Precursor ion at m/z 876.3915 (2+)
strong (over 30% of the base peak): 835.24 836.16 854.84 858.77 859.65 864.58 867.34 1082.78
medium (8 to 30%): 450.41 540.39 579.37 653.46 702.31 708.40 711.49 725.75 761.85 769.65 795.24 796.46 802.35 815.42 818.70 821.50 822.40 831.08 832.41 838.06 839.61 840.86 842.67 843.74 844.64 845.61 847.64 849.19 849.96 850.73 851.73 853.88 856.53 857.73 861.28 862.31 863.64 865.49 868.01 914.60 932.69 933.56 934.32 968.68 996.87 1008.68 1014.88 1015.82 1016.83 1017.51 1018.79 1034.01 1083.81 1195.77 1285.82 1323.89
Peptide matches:
1. QGQDQLNM(ox)IEESESK (0.99)
Mass error: +0.3 ppm
Explained intensity: 23%
Backbone bonds with an ion: 8 of 14
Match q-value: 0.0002
Measured neutral mass: 1750.768 Da
Ions assigned:
450.41,y4
540.39,b5-NH3
579.37,y5
653.46,b6-NH3
708.40,y6
821.50,y7
867.34,prec-H2O++
914.60,b8-NH3
968.68,y8
1082.78,y9
1083.81,y9 isotope
1195.77,y10
1323.89,y11

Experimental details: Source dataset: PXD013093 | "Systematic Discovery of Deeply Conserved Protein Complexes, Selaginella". Sample species: Selaginella moellendorffii. Sample conditions: run type: fraction series; material: green tissue; extract: native protein extract, size exclusion chromatography; fraction: SEC fraction 20. The protein sample was treated with trypsin for digestion. Data were collected on Orbitrap Fusion Lumos. The fragment scans are low resolution (about ±0.5 m/z).